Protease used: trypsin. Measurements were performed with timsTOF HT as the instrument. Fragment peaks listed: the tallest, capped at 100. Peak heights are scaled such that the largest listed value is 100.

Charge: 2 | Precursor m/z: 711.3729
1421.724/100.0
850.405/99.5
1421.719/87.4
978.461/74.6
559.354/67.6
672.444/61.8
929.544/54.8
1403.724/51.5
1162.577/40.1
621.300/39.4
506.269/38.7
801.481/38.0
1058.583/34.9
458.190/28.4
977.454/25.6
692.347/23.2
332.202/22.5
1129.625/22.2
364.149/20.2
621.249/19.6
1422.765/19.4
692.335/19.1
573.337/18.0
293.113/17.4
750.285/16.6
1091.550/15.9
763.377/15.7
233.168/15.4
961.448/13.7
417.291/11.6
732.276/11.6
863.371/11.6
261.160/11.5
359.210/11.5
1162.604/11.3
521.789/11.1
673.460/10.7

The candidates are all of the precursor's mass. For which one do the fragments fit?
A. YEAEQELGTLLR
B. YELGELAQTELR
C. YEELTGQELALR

Best fit: A
Matched b and y fragment ions: 11 for A, 2 for B and 2 for C.

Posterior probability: 0.99
What each peak is:
  1421.724 prec+
  559.354 y5+
  672.444 y6+
  929.544 y8+
  801.481 y7+
  1058.583 y9+
  458.190 EAEQ internal
  1129.625 y10+
  364.149 b3+
  621.249 b5+
  293.113 b2+
  750.285 b6+
  732.276 b6-H2O+
  863.371 b7+
Likely interfering peptide: FIAIQSAADFPSR [z=2] - b2+ 261.160, y4+ 506.269, b5+ 573.337, y5+ 621.300, y6+ 692.335, y8+ 850.405, y9+ 978.461, y10+ 1091.550, y11+ 1162.577